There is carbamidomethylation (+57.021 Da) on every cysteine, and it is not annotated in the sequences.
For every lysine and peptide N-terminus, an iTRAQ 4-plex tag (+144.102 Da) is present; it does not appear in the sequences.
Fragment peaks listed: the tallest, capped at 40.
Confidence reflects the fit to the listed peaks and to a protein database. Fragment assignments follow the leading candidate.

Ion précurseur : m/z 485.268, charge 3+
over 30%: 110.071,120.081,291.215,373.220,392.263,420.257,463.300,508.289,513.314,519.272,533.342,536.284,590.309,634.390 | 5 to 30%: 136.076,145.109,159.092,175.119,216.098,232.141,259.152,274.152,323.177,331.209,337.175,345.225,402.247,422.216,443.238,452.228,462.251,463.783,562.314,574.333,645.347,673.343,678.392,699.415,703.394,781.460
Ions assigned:
291.215  y1
420.257  y2
533.342  y3
634.390  y4
781.460  y5
274.152  b1
373.220  b2
536.284  b3
673.343  b4
337.175  b4++
402.247  y2-H2O
452.228  b6-H2O++
345.225  a2
508.289  a3
645.347  a4
110.071  imm(H)
120.081  imm(F)
136.076  imm(Y)
145.109  tag ion
Rank 1: EVYHFTLEK
ID confidence: 0.99
Modifications: only the fixed ones; Formula: C63[13C]6H104N14[15N]2O18; Theoretical neutral mass: 1452.7857 Da; Residues the ladder does not order: none

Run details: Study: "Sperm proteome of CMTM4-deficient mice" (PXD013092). The sample is from Mus musculus. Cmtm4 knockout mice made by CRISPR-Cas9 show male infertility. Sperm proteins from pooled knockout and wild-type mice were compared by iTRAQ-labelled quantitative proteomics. Conditions of this sample: material: sperm; itraq mix: Cmtm4 knockout and wild type. Cleavage enzyme: trypsin. Data acquired on Q Exactive.